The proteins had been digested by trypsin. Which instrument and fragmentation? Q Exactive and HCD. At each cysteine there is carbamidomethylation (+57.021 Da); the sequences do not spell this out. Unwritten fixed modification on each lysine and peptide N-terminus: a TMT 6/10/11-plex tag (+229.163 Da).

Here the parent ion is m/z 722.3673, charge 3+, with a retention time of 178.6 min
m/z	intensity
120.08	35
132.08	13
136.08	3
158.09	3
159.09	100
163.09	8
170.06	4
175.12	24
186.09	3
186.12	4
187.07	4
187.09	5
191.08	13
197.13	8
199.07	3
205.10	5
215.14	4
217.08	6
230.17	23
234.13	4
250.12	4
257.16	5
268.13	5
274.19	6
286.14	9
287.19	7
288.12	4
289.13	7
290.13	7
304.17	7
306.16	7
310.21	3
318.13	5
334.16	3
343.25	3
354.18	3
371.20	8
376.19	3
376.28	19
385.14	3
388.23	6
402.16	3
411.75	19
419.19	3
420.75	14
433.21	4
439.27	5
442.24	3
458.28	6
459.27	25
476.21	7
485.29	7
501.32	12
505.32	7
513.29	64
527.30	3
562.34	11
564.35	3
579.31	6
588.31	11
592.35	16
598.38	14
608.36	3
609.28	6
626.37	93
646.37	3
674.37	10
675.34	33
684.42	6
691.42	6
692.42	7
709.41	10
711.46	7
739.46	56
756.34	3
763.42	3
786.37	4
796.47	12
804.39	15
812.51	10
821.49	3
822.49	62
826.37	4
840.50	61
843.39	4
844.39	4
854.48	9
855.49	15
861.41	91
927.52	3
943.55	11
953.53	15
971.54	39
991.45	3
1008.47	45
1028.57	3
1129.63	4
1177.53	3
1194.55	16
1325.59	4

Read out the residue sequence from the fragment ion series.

Precursor neutral mass is 2164.080 Da (m/z 722.3673, charge state 3+).

Beginning at water plus a proton (19.018), read the y ions from the C-terminus:
y1 175.12: +156.10 = R
y2 274.19: +99.07 = V
y3 388.23: +114.04 = N
y4 459.27: +71.04 = A
y5 588.31: +129.04 = E
y6 675.34: +87.03 = S
y7 804.39: +129.05 = E
y8 861.41: +57.02 = G
y9 1008.47: +147.06 = F
y10 1194.55: +186.08 = W
y11 1325.59: +131.04 = M
Gap between the last y ion and the whole peptide (MH+): 839.50 = a stretch that the mass alone does not identify

For the b series, read from the N-terminus and start from a proton (1.007):
b1 287.19: +286.18 = G with the terminal +229.16
b3 513.29: +226.10 = a gap (could be E + P, in either order)
b4 626.37: +113.08 = L/I
b5 739.46: +113.09 = L/I
b6 840.50: +101.04 = T
b7 971.54: +131.04 = M

These steps get as far as G(226.10 Da)LLTMWFGESEANVR, leaving the gaps open. Leu and Ile weigh the same, so both are written L.

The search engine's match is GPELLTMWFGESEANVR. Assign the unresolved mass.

226.10 Da is PE, whose residues add up to 226.095.
Calculated mass 2164.083 Da; observed 2164.080 Da.

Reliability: 99%
Peak identities: 175.12 y1; 274.19 y2; 388.23 y3; 459.27 y4; 588.31 y5; 675.34 y6; 804.39 y7; 861.41 y8; 1008.47 y9; 1194.55 y10; 1325.59 y11; 287.19 b1; 513.29 b3; 626.37 b4; 739.46 b5; 840.50 b6; 971.54 b7; 158.09 y1-NH3; 257.16 y2-NH3; 371.20 y3-NH3; 442.24 y4-NH3; 786.37 y7-H2O; 843.39 y8-H2O; 844.39 y8-NH3; 991.45 y9-NH3; 1177.53 y10-NH3; 608.36 b4-H2O; 822.49 b6-H2O; 953.53 b7-H2O; 485.29 a3; 598.38 a4; 711.46 a5; 812.51 a6; 943.55 a7; 186.09 int. AN; 187.07 int. GE; 197.13 int. LT-H2O; 199.07 int. ES-H2O; 205.10 int. FG; 215.14 int. LT; 217.08 int. ES; 288.12 int. SEA; 290.13 int. MW-CO; 306.16 int. WF-CO; 318.13 int. MW; 334.16 int. WF; 402.16 int. SEAN; 120.08 imm. F; 159.09 imm. W; 230.17 whole tag